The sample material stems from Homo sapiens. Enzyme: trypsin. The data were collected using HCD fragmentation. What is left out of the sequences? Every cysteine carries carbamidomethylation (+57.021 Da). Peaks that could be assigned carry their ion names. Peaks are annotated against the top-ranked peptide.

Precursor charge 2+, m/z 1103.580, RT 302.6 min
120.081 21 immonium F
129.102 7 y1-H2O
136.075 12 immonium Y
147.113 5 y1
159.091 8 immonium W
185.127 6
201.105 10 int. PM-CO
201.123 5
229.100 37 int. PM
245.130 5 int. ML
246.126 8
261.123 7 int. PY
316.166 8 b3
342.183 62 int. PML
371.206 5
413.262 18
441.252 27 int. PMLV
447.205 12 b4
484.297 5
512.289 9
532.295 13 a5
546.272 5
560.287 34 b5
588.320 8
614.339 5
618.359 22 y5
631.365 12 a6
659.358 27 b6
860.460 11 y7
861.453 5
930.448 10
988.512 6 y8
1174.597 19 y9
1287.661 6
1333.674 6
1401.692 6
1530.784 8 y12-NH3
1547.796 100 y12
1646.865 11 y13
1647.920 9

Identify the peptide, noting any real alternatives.
FAPMLVPYIWQNQPFNLK
Est. probability: 0.99

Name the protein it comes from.
Protein ecdysoneless homolog (ECD, O95905), residues 46 to 63.

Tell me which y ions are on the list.
y1, y5, y7, y8, y9, y12 and y13.

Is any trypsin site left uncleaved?
No.